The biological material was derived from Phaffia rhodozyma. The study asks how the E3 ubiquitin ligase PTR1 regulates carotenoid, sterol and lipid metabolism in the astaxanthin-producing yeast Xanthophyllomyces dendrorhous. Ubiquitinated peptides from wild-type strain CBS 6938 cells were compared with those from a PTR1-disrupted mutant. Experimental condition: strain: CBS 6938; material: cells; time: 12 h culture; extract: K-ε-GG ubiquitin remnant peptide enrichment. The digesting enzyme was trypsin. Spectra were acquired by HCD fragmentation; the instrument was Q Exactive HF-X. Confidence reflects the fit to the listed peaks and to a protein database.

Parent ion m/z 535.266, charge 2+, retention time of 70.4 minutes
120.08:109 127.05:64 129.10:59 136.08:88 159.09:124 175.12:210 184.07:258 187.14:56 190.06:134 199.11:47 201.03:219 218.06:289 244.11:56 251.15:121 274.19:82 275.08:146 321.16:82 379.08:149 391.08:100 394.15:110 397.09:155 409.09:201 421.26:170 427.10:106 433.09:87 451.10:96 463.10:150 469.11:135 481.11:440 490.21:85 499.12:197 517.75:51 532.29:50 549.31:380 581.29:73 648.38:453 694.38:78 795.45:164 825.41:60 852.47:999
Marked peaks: {"F immonium": 120.08, "y1+": 175.12, "a2+": 190.06, "b2+": 218.06, "y2+": 274.19, "b3+": 275.08, "y3+": 421.26, "y4-NH3+": 532.29, "y4+": 549.31, "y5+": 648.38, "y6+": 795.45, "y7+": 852.47}
Likeliest peptide: GC[Carbamidomethyl]GFVQFVR
Conf.: 99%
Could also be: nothing close
Formula: C48H72N14O12S
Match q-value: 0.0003
Source protein: FOG: RRM domain (A0A0F7ST78)
Location: 735-743
Precursor neutral mass: 1068.517 Da
Stretches of unproven order: G1-C2